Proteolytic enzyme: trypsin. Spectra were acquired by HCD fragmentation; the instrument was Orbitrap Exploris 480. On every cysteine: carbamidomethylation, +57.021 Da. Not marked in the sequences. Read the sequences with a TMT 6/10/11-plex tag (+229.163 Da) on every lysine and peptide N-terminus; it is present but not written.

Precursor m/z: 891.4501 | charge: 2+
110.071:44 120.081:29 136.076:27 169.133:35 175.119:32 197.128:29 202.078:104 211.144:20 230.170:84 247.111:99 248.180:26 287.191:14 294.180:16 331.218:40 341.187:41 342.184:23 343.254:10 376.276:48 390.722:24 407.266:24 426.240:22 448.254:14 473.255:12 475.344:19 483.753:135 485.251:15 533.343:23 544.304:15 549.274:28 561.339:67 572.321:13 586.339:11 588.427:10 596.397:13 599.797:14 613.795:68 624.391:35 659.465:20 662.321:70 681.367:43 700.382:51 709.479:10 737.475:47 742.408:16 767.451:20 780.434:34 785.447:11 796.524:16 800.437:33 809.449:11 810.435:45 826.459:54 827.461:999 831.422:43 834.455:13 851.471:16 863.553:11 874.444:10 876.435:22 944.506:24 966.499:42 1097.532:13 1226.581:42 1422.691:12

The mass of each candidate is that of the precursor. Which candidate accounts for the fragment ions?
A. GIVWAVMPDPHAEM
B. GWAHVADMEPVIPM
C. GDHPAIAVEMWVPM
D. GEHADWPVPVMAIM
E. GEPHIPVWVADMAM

GWAHVADMEPVIPM, listed as B.

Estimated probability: 99%
Identified fragments: 247.111: y2; 287.191: b1; 544.304: b3; 681.367: b4; 780.434: b5; 851.471: b6; 966.499: b7; 483.753: b7²⁺; 1097.532: b8; 549.274: b8²⁺; 1226.581: b9; 613.795: b9²⁺; 662.321: b10²⁺; 1422.691: b11; 342.184: y3-H2O; 407.266: int(PVIP); 110.071: H immonium; 230.170: whole tag